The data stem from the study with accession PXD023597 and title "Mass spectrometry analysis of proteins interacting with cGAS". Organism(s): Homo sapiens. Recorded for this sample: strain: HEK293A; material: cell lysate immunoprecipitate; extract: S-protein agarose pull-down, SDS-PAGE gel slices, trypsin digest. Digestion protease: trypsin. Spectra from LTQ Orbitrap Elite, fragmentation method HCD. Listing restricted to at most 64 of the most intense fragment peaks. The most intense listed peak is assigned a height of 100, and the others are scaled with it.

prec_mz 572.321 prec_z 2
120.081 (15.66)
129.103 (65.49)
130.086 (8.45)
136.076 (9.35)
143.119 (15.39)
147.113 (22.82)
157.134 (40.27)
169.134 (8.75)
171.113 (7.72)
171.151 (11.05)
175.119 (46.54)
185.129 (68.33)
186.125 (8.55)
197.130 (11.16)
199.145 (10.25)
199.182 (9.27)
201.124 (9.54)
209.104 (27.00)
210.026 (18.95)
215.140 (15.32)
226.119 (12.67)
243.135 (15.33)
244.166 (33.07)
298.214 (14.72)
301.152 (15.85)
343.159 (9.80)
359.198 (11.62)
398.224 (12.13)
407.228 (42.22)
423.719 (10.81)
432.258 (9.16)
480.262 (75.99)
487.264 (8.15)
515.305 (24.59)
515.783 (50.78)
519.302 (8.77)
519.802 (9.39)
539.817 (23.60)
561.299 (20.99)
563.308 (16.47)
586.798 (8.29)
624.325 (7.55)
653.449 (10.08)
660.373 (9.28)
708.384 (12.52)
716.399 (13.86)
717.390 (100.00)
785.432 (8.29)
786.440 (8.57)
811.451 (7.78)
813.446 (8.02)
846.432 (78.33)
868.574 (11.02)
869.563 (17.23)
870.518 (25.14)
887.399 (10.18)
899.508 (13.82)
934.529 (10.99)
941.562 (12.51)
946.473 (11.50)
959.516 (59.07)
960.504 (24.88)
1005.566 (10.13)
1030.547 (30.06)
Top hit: LALEGVEKER [0.99]
Molecular formula: C49H86N14O17
Monoisotopic mass: 1142.6295 Da
Share of listed intensity explained: 48%
Cleavages seen: 8 of 9
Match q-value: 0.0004
Source protein: Microtubule-associated protein RP/EB family member 2 (MAPRE2, Q15555)
Position in protein: 256-265
Taxon: Homo sapiens
Stretches of unproven order: K8-E9
Peak assignments: 157.13 a2+; 175.12 y1+; 185.13 b2+; 215.14 int(LE-CO); 243.14 int(LE); 298.21 b3+; 359.20 y6++; 423.72 y7++; 432.26 y3+; 480.26 y8++; 515.78 y9++; 561.30 y4+; 660.37 y5+; 717.39 y6+; 846.43 y7+; 959.52 y8+; 1030.55 y9+